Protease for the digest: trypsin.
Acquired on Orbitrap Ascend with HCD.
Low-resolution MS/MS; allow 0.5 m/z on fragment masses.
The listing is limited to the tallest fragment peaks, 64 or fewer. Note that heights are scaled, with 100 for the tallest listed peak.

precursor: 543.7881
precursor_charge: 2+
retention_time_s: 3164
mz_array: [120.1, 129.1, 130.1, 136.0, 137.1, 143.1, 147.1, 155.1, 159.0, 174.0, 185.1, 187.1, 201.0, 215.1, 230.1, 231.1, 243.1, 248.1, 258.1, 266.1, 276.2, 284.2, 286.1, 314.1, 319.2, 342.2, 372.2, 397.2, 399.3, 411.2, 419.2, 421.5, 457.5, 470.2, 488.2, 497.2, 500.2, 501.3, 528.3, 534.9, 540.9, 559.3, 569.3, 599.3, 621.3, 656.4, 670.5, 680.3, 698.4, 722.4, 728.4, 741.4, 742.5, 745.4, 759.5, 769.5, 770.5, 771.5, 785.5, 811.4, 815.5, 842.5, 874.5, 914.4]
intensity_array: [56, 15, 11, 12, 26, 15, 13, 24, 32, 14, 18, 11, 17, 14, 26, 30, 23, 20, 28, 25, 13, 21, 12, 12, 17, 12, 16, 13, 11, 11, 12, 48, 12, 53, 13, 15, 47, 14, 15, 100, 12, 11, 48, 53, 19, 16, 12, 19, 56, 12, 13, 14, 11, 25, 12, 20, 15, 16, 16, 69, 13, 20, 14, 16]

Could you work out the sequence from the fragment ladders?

For precursor m/z 543.7881 and charge 2+: neutral mass 1085.562 Da.

y series from the C-terminal end, starting value H2O + H+ (19.018):
y(n) 155.1: +136.1 = a gap (residues unknown)
y(n) 284.2: +129.1 = E
y(n) 470.2: +186.0 = W
y(n) 569.3: +99.1 = V
y(n) 698.4: +129.1 = E
y(n) 811.4: +113.0 = L/I
Whole peptide (MH+) minus the last y ion: 275.2 = a mass that would fit C(+57.02) + D, or F + K/Q, or K/Q + M(+15.99)

These steps get as far as <275.2>LEVWE<136.1>, leaving the gaps open. Leu and Ile weigh the same, so both are written L.

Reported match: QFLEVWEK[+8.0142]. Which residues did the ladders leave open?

Gap 275.2 -> QF (275.127)
Gap 136.1 -> K[+8.0142] (136.109)
Peptide mass: 1085.564 Da (calculated).

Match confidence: 99%
Fragment assignments: Imm-F = 120.1, y1 = 155.1, Imm-W = 159.0, a2 = 248.1, b2-H2O = 258.1, b2 = 276.2, y2 = 284.2, b3-NH3 = 372.2, y3 = 470.2, b4-H2O = 500.2, b4-H2O+i = 501.3, p-H2O^2 = 534.9, y4 = 569.3, b5-H2O = 599.3, y5-H2O = 680.3, y5 = 698.4, b6-H2O = 785.5, y6 = 811.4, b7-H2O = 914.4